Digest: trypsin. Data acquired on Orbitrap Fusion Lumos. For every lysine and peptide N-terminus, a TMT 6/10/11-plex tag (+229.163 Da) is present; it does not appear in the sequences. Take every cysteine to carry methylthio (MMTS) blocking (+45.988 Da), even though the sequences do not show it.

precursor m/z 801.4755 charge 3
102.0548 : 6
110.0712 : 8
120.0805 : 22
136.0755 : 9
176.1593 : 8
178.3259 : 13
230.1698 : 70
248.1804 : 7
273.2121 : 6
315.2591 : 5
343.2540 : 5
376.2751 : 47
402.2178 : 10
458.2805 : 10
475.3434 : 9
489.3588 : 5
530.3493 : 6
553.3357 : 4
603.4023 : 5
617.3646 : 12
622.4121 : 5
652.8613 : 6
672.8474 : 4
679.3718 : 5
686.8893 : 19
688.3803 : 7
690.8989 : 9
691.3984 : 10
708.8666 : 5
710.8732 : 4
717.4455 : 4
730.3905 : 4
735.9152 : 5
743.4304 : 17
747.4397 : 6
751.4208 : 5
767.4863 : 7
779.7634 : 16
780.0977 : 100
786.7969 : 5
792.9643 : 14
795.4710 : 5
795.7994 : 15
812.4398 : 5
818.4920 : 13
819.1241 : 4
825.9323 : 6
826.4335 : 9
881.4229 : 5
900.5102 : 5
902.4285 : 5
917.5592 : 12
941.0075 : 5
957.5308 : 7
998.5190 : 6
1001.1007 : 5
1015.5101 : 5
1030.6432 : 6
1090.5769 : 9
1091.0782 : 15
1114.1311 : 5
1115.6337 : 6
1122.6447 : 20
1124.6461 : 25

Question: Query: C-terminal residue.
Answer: It is lysine (K).

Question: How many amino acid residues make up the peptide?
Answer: 15 residues in total.

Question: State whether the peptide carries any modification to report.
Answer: The answer is no.

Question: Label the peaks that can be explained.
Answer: 102.0548 immonium E, 230.1698 intact tag, 376.2751 y1, 402.2178 b2, 489.3588 y2, 603.4023 y3, 686.8893 b8++, 717.4455 y4, 743.4304 b9++, 792.9643 b10++, 795.4710 precursor-H2O+++, 795.7994 precursor-NH3+++, 818.4920 y5, 900.5102 b12++, 902.4285 b6, 917.5592 y6, 957.5308 b13++, 1001.1007 y13++, 1015.5101 b7, 1030.6432 y7

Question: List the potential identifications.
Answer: GDLEEELKIVTNNLK (secure)

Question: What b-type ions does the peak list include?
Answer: b2, b6, b7, b8, b9, b10, b12 and b13.

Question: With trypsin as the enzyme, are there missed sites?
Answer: 1 missed, following K8.